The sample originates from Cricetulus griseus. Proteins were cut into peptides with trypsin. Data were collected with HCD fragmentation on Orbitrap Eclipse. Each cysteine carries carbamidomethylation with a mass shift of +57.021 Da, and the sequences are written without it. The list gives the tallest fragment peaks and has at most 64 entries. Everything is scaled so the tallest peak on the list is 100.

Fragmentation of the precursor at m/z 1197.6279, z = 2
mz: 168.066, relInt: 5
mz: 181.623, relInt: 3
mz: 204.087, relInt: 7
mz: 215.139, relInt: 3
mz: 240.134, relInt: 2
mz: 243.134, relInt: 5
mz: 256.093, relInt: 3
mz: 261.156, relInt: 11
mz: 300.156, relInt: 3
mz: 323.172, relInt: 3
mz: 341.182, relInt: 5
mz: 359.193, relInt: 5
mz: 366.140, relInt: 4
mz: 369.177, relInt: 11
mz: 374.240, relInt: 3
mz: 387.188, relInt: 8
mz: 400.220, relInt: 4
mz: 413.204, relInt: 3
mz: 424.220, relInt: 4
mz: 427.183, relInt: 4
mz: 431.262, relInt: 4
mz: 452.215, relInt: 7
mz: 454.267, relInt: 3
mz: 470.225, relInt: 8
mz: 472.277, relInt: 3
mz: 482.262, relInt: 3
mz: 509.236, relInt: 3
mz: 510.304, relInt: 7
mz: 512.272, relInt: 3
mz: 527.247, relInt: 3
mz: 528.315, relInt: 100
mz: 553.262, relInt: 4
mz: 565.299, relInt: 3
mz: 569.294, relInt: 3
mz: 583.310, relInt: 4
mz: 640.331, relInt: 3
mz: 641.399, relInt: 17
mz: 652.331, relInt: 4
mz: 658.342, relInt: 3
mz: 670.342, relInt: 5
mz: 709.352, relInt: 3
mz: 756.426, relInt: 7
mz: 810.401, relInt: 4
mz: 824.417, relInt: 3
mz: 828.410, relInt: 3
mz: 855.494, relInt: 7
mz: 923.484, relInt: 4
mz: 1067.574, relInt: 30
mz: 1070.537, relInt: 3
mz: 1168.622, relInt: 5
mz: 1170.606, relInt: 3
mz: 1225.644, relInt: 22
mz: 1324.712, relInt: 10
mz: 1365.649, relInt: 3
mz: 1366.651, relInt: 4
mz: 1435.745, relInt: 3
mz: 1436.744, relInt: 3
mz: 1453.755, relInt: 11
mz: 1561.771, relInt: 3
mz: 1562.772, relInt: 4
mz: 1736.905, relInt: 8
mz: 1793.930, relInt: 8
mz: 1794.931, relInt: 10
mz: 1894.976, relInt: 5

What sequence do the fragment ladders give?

A neutral mass of 2393.241 Da follows from the precursor at m/z 1197.6279 with charge 2+.

y-ion series, C-terminus onward, starting at 19.018 (water plus a proton):
y? 261.156: +242.138 = a gap that may be E + L/I, or K + N (this step gives no order)
y? 374.240: +113.084 = L/I
y? 431.262: +57.022 = G
y? 528.315: +97.053 = P
y? 641.399: +113.084 = L/I
y? 756.426: +115.027 = D
y? 855.494: +99.068 = V
y? 1067.574: +212.080 = a gap that may be D + P (this step gives no order)
y? 1168.622: +101.048 = T
y? 1225.644: +57.022 = G
y? 1324.712: +99.068 = V
y? 1453.755: +129.043 = E
y? 1736.905: +283.150 = a gap that may be P + W (this step gives no order)
y? 1793.930: +57.025 = G
y? 1894.976: +101.046 = T
Whole peptide (MH+) minus the last y ion: 499.27 = an unread stretch

b ions, from the N-terminus, starting at a proton (1.007):
b2 243.134: +242.127 = a gap that may be E + L/I, or K + N (this step gives no order)
b3 300.156: +57.022 = G
b4 387.188: +87.032 = S
b? 658.342: +271.154 = an unread stretch
b? 1070.537: +412.195 = an unread stretch

The complement of y 1894.976 lies 113.09 from b 387.188: L/I

Sequence with mass gaps: [242.127]GSLTG[283.150]EVGT[212.080]VDLPGL[242.138]. Mass does not tell L from I, so L stands for either.

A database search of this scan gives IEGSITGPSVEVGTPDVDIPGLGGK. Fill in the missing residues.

IE weighs 242.127, for the gap of 242.127.
PSV weighs 283.153, for the gap of 283.150.
PD weighs 212.080, for the gap of 212.080.
GGK weighs 242.138, for the gap of 242.138.
The peptide's calculated mass is 2393.233 Da.

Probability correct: 99%
Peaks accounted for: {"261.156": "y3 +GGK", "374.240": "y4 +L", "431.262": "y5 +G", "528.315": "y6 +P", "641.399": "y7 +I", "756.426": "y8 +D", "855.494": "y9 +V", "1067.574": "y11 +PD", "1168.622": "y12 +T", "1225.644": "y13 +G", "1324.712": "y14 +V", "1453.755": "y15 +E", "1736.905": "y18 +PSV", "1793.930": "y19 +G", "1894.976": "y20 +T", "243.134": "b2 +IE", "300.156": "b3 +G", "387.188": "b4 +S", "658.342": "b7 +ITG", "1070.537": "b11", "1435.745": "y15-H2O", "369.177": "b4-H2O", "482.262": "b5-H2O", "583.310": "b6-H2O", "640.331": "b7-H2O", "824.417": "b9-H2O", "923.484": "b10-H2O", "215.139": "a2", "359.193": "a4", "341.182": "int(GPSV)", "413.204": "int(PSVE)", "427.183": "int(PDVD)", "512.272": "int(PSVEV)", "569.294": "int(PSVEVG)", "1436.744": "y15-H2O M+1", "1794.931": "y19 M+1"}